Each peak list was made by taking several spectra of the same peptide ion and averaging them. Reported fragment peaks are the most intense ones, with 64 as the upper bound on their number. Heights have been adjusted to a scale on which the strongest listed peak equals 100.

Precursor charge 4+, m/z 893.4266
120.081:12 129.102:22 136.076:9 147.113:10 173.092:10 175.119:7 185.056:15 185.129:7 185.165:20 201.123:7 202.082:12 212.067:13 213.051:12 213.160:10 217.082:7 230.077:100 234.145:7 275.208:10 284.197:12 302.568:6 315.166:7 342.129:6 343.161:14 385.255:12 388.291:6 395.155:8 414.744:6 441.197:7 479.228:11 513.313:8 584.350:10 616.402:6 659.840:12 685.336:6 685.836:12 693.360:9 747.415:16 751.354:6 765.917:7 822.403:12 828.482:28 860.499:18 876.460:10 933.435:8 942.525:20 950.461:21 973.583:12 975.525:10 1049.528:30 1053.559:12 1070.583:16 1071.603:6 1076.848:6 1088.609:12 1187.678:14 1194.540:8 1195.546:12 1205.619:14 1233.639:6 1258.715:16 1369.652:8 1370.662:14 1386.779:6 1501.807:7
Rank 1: DNLSEFFNIEHDKFIYC[Carbamidomethyl]DNVQNPDEVIKK
Assignment confidence: 0.90
Chemical formula: C159H236N40O52S
Monoisotopic mass: 3569.6773 Da
Intensity explained: 42%
Cleavages seen: 9 of 28
Interpreted peaks:
m/z 120.081: immonium F
m/z 129.102: y1-H2O
m/z 136.076: immonium Y
m/z 147.113: y1
m/z 202.082: a2
m/z 212.067: b2-H2O
m/z 213.051: b2-NH3
m/z 230.077: b2
m/z 275.208: y2
m/z 315.166: a3
m/z 342.129: internal PDE
m/z 343.161: b3
m/z 388.291: y3
m/z 414.744: y7++
m/z 441.197: internal PDEV
m/z 616.402: y5
m/z 828.482: y7
m/z 942.525: y8
m/z 1053.559: y9-NH3
m/z 1070.583: y9
m/z 1071.603: y9 13C
m/z 1076.848: y26+++

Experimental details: The sample is from Escherichia coli. Fragmentation by HCD.